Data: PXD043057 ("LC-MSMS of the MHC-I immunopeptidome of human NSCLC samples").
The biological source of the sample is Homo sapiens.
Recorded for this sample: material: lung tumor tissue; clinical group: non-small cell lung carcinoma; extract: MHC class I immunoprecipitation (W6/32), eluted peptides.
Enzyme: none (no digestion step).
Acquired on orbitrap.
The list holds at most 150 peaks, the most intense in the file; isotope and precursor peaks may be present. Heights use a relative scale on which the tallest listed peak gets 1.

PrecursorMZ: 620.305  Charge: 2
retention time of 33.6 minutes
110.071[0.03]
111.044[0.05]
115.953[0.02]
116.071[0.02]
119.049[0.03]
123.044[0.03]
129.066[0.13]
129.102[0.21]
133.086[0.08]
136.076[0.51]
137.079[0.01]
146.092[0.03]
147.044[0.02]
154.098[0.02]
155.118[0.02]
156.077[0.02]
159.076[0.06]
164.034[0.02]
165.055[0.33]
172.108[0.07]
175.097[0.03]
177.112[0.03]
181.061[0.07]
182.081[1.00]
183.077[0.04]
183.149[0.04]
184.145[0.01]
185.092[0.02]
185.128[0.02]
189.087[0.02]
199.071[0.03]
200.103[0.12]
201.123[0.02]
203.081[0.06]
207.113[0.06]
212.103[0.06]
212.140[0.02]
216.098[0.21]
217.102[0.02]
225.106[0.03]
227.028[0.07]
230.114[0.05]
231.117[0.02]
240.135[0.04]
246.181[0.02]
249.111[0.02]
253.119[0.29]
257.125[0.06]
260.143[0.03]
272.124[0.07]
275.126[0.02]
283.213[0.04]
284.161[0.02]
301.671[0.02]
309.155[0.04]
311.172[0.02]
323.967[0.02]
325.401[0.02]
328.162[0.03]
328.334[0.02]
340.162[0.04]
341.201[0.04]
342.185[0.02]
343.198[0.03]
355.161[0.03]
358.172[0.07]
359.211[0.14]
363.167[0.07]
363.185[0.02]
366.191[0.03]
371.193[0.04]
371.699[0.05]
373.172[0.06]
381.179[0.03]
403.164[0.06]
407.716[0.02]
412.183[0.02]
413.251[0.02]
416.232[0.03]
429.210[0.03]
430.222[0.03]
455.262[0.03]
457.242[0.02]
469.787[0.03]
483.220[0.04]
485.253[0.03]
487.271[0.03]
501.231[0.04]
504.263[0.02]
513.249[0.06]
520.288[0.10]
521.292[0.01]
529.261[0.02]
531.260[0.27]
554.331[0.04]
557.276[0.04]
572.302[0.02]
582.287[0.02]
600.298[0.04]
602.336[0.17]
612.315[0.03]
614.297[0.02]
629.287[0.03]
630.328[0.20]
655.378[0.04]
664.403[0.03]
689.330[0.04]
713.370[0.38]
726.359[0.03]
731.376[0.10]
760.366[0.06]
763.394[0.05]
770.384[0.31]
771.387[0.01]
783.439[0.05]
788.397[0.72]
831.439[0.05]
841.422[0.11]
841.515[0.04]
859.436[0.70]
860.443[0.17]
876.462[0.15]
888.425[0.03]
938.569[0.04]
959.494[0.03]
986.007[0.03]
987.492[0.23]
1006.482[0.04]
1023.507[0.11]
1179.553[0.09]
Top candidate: KMVGDVTGAQAY
Posterior probability: 0.99
Modifications: none; Theoretical neutral mass: 1238.5965 Da; Precursor neutral mass: 1238.595 Da
Labelled peaks: 129.066: internal GA | 136.076: imm. Y | 137.079: imm. Y M+1 | 159.076: internal TG | 172.108: internal AQ-CO | 182.081: y1 | 200.103: internal AQ | 201.123: internal VT | 212.103: internal TGA-H2O | 230.114: internal TGA | 231.117: internal MV | 253.119: y2 | 257.125: internal GAQ | 260.143: b2 | 272.124: internal VGD | 328.162: internal GAQA | 341.201: b3-H2O | 342.185: b3-NH3 | 358.172: internal TGAQ | 359.211: b3 | 363.167: y3-H2O | 366.191: b7²⁺ | 371.193: internal VGDV | 373.172: internal GDVT | 381.179: y3 | 403.164: internal MVGD | 416.232: b4 | 430.222: b9²⁺ | 513.249: b5-H2O | 531.260: b5 | 602.336: a6 | 612.315: b6-H2O | 630.328: b6 | 713.370: b7-H2O | 731.376: b7 | 770.384: b8-H2O | 771.387: b8-H2O M+1 | 788.397: b8 | 831.439: a9 | 841.422: b9-H2O | 859.436: b9 | 860.443: b9 M+1 | 959.494: a10 | 987.492: b10